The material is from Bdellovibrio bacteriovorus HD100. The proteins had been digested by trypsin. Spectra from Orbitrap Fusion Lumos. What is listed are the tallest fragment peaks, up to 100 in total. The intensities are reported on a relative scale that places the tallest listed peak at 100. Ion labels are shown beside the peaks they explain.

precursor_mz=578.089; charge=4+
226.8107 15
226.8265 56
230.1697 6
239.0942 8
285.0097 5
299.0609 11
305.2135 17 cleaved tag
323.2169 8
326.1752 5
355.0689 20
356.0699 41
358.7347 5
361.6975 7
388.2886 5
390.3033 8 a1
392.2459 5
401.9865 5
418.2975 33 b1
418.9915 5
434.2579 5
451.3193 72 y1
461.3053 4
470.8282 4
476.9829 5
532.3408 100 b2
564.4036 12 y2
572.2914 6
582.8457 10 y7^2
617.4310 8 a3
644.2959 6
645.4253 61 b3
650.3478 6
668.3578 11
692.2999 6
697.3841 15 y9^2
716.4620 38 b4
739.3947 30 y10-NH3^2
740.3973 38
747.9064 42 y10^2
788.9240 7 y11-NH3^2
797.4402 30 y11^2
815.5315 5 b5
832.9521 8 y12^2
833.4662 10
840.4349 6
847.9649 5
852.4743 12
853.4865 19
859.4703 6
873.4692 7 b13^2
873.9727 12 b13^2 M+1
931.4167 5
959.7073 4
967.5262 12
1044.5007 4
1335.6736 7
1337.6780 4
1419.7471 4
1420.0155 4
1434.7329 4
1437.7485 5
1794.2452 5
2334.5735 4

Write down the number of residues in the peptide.
It contains 15 residues.

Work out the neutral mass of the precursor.
Mass (neutral) 2308.327 Da, computed as (m/z − 1.00728) × 4.

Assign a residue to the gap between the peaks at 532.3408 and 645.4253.
Observed 113.0845, residue mass 113.0841, matched to leucine or isoleucine (L/I).

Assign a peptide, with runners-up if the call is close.
(+304.21)-LNLAVTNDRVESELK(+304.21) (99%)

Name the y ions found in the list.
y1, y2, y7, y9, y10, y11 and y12.

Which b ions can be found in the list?
b1, b2, b3, b4, b5 and b13.

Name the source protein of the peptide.
Survival protein SurA (surA, Q6MRQ7), residues 79 to 93.